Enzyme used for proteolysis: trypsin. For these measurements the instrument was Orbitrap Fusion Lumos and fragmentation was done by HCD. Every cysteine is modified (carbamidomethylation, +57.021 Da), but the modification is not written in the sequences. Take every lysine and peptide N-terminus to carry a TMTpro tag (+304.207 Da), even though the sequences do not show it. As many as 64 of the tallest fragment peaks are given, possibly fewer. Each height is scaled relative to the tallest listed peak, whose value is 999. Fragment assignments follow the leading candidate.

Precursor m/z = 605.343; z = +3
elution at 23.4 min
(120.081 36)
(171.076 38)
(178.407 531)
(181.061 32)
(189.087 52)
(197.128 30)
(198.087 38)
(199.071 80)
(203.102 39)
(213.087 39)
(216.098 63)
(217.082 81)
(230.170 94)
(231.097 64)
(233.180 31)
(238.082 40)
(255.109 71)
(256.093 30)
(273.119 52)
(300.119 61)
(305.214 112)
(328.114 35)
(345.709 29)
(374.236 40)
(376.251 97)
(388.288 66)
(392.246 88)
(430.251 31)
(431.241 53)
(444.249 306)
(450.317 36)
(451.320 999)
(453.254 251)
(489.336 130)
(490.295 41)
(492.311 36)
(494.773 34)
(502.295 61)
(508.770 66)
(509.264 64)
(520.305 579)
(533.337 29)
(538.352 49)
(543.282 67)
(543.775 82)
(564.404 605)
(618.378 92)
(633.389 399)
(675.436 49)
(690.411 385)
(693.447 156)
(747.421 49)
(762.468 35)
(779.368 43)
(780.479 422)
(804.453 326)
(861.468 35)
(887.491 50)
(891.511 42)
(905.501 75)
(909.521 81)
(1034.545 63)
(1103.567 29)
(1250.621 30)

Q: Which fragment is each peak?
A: 451.32 is y1 | 564.40 is y2 | 693.45 is y3 | 780.48 is y4 | 909.52 is y5 | 392.25 is b1 | 520.31 is b2 | 633.39 is b3 | 690.41 is b4 | 804.45 is b5 | 905.50 is b6 | 1034.55 is b7 | 1250.62 is b9 | 675.44 is y3-H2O | 762.47 is y4-H2O | 891.51 is y5-H2O | 502.30 is b2-H2O | 887.49 is b6-H2O | 1103.57 is b8-H2O | 492.31 is a2 | 189.09 is int ES-CO | 198.09 is int NT-H2O | 199.07 is int ES-H2O | 203.10 is int TE-CO | 213.09 is int TE-H2O | 216.10 is int NT | 217.08 is int ES | 231.10 is int TE | 255.11 is int GNT-H2O | 273.12 is int GNT | 305.21 is tag ion

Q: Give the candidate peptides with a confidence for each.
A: SQIGNTESELK, 0.99

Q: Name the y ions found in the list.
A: y1, y2, y3, y4 and y5.

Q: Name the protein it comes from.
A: Ganglioside-induced differentiation-associated protein 1 (GDAP1, Q8TB36), residues 162 to 172.